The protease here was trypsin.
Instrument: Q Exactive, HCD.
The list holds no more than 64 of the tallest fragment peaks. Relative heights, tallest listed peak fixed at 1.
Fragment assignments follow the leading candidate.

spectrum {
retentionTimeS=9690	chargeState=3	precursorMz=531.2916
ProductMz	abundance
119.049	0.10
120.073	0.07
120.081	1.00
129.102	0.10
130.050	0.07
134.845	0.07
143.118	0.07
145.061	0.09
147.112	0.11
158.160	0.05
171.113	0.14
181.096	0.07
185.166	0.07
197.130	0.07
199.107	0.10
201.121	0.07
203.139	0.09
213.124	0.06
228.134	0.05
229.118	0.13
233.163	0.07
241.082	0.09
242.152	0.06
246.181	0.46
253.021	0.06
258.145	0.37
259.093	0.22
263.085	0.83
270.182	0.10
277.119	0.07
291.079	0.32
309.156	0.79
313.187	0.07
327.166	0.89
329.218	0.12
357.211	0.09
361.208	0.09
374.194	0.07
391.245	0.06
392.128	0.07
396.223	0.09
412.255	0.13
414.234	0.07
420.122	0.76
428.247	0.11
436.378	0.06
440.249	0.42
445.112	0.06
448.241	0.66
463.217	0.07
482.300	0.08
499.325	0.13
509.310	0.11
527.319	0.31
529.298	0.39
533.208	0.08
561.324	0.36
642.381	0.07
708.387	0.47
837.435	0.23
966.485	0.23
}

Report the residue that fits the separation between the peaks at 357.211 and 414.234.
Gap of 57.023 observed, consistent with residue mass 57.021 for glycine (G).

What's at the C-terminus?
Lysine, i.e. K.

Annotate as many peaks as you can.
120.081,immonium F
129.102,y1-H2O
145.061,b2
147.112,y1
246.181,y2
258.145,b3
270.182,int. GLV
329.218,a4
357.211,b4
361.208,y3
396.223,b5-H2O
414.234,b5
448.241,y4
463.217,int. FISD
499.325,a6
509.310,b6-H2O
527.319,b6
561.324,y5
708.387,y6
837.435,y7
966.485,y8

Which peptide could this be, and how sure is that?
SGLVGLVEEFISDVK (almost certain, 99%)